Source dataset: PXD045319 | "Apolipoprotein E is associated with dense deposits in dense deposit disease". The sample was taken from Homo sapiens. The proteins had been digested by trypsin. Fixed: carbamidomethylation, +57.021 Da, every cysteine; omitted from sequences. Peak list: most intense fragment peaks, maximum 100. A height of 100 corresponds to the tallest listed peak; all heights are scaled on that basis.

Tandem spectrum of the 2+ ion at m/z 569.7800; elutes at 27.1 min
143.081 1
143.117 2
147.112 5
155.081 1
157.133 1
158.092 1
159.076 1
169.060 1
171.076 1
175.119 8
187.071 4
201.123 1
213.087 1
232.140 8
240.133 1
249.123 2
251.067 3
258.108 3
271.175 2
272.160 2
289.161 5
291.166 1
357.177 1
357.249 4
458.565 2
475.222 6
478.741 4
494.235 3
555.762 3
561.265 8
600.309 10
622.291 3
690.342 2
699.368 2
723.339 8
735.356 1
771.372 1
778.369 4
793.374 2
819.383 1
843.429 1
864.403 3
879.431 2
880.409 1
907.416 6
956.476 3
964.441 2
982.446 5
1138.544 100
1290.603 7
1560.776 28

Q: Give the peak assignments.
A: 175.119 = y1 | 232.140 = y2 | 690.342 = y6 | 819.383 = y7 | 982.446 = y8 | 778.369 = b6 | 907.416 = b7 | 964.441 = b8 | 158.092 = y1-NH3 | 561.265 = precursor-NH3++ | 1138.544 = precursor

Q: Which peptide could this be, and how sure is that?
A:
  RYELSEEGR: near certain, 99%

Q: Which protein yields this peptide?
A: Inactive phospholipase C-like protein 1 (PLCL1, Q15111), residues 359 to 367.

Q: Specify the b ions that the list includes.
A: b6, b7 and b8.

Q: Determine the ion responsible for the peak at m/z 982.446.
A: The identity of the m/z 982.446 peak is y8: the last 8 residues (YELSEEGR), charge 1+.